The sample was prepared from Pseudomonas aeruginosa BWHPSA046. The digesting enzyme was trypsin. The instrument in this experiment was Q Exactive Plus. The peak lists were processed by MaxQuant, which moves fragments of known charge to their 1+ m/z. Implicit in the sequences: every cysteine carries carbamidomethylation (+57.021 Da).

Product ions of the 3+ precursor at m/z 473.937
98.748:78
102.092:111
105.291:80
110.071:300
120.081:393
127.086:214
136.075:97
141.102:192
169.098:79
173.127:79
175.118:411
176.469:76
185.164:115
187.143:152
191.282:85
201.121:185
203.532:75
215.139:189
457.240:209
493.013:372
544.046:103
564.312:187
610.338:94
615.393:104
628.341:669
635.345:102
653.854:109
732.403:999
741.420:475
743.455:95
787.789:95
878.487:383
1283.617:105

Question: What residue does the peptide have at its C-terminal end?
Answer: Arginine, written R.

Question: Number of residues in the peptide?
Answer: The peptide is 13 residues long.

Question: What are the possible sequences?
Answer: LSVLEHLGGPLER
Probability: 99%

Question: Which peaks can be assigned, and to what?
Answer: 175.118 y1 | 628.341 y6 | 741.420 y7 | 878.487 y8 | 610.338 y11++ | 653.854 y12++ | 201.121 b2 | 173.127 a2 | 110.071 imm(H)

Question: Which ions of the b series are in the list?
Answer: b2.

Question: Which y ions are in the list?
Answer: y1, y6, y7, y8, y11 and y12.

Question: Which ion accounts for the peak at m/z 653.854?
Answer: At m/z 653.854: y12++, corresponding to the last 12 residues (SVLEHLGGPLER), charge 2+.

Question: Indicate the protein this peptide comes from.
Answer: Precorrin-6Y C(5,15)-methyltransferase [decarboxylating] (cobL, Q9HZU0), residues 175 to 187.